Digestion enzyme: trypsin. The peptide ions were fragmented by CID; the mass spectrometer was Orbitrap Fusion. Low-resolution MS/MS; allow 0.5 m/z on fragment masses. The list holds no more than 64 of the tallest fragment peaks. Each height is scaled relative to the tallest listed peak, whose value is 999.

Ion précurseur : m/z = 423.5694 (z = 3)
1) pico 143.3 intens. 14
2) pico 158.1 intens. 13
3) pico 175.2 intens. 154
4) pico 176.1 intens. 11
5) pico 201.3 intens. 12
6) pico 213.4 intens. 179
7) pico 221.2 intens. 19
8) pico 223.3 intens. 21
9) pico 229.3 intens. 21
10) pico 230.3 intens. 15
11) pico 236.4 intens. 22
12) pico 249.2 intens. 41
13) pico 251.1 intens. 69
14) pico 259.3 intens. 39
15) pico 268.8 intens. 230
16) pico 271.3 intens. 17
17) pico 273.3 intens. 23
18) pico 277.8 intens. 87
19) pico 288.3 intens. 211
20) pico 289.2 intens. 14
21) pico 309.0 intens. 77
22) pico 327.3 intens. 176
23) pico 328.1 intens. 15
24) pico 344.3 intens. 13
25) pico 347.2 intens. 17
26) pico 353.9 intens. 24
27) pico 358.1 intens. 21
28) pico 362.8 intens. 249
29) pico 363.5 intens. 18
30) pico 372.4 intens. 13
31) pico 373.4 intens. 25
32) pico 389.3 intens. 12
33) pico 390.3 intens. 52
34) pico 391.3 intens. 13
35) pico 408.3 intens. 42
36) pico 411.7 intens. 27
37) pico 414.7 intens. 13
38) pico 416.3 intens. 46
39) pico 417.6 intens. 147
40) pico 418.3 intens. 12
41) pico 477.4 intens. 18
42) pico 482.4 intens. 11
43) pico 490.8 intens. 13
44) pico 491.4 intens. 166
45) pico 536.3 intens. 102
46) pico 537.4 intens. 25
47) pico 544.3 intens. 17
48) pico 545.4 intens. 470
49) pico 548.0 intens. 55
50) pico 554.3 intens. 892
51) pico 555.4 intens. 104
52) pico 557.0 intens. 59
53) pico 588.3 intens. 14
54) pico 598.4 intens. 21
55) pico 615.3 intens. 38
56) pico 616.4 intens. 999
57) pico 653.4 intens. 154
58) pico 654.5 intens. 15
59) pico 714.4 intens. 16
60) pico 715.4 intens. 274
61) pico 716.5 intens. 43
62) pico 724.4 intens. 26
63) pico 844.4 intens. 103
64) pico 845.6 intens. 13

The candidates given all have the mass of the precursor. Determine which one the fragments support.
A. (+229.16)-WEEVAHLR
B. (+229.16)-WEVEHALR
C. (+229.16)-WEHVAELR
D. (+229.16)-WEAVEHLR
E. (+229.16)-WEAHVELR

The answer is (+229.16)-WEAVEHLR, option D. Matched b and y ions by option: 10 for A, 8 for B, 10 for C, 16 for D and 12 for E.

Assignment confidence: confident, 99%
Identified fragments: 175.2 y(1); 288.3 y(2); 213.4 y(3)^2+; 554.3 y(4); 277.8 y(4)^2+; 653.4 y(5); 327.3 y(5)^2+; 724.4 y(6); 362.8 y(6)^2+; 416.3 b(1); 545.4 b(2); 616.4 b(3); 715.4 b(4); 844.4 b(5); 491.4 b(6)^2+; 548.0 b(7)^2+; 408.3 y(3)-NH3; 536.3 y(4)-H2O; 268.8 y(4)-H2O^2+; 598.4 b(3)-H2O; 417.6 p-H2O^3+; 537.4 y(4)-H2O 13C; 555.4 y(4) 13C; 654.5 y(5) 13C; 716.5 b(4) 13C